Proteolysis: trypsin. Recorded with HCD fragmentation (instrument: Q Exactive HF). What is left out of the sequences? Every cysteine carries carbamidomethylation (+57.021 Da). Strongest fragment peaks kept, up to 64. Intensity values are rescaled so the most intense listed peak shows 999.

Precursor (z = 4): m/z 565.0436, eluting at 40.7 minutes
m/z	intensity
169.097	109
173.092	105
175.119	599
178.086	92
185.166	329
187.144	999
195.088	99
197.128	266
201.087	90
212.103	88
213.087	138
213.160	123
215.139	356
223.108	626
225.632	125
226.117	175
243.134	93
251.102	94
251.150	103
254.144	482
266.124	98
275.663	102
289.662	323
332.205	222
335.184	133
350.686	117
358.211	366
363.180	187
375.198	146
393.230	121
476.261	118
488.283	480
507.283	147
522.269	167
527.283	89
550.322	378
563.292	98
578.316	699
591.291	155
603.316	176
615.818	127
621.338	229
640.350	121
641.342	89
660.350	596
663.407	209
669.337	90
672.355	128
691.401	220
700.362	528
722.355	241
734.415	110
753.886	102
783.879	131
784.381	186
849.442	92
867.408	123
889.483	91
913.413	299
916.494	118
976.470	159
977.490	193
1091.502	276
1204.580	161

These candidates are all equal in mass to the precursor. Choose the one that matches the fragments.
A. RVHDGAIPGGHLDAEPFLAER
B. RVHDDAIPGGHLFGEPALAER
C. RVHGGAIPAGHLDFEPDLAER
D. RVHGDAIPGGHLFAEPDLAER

RVHGGAIPAGHLDFEPDLAER (C). Compare the matched b and y ions: 5 for A, 5 for B, 20 for C and 9 for D.

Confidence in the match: 0.99
Annotated peaks: 175.119 is y1 | 225.632 is b4^2 | 226.117 is internal PAG | 254.144 is b5^2 | 266.124 is internal AGH | 289.662 is b6^2 | 350.686 is y6^2 | 363.180 is internal PAGH | 375.198 is y3 | 393.230 is b3 | 476.261 is internal PAGHL | 488.283 is y4 | 507.283 is b5 | 527.283 is b11^2 | 550.322 is a6 | 578.316 is b6 | 591.291 is internal PAGHLD | 603.316 is y5 | 641.342 is b13^2 | 663.407 is a7 | 691.401 is b7 | 700.362 is y6 | 783.879 is y14^2 | 784.381 is y14^2 isotope | 976.470 is y8 | 977.490 is b19^2 | 1091.502 is y9 | 1204.580 is y10